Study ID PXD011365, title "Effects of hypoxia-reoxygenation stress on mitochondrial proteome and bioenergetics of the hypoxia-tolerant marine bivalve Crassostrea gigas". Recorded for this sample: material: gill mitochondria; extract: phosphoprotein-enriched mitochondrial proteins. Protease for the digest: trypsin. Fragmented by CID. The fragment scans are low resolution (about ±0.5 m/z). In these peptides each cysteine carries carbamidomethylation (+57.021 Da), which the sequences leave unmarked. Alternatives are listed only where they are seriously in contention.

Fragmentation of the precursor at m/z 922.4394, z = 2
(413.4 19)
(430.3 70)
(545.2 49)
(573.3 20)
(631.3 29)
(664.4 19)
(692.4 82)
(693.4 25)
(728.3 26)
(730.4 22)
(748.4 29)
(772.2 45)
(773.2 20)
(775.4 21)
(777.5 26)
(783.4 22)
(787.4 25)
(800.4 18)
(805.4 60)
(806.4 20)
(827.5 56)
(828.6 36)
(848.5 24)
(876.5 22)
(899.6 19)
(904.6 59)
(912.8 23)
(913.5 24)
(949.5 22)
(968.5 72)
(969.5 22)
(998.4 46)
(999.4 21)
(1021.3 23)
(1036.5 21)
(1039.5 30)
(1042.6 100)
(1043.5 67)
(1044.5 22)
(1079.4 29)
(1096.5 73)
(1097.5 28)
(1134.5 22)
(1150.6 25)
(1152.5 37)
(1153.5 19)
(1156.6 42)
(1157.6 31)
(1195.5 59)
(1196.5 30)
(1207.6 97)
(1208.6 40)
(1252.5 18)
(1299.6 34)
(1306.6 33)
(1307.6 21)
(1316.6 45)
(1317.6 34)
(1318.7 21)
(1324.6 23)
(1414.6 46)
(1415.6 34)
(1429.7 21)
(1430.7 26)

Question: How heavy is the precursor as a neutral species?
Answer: 1842.864 Da, where the mass equals 2 times (m/z − 1.00728).

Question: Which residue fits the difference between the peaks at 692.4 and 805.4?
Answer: A residue mass of 113.1, that of leucine or isoleucine (L/I), matches the observed gap of 113.0.

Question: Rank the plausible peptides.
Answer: SLGDFEVQYIFDPDAK (very high, 99%)

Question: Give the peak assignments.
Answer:
y6	692.4
y9	1096.5
y8	968.5
y4	430.3
y7	805.4
y10	1195.5
y5	545.2
b12	1414.6
b10	1152.5
b12 M+1	1415.6
b11	1299.6
b9	1039.5
y10 M+1	1196.5
b6-H2O	631.3
b7	748.4
y9-NH3	1079.4
y9 M+1	1097.5
y7-H2O	787.4
y6 M+1	693.4
parent-H2O(2+)	913.5
y11	1324.6
y8 M+1	969.5
b8	876.5
b7-H2O	730.4
b10-H2O	1134.5
y7 M+1	806.4
b10 M+1	1153.5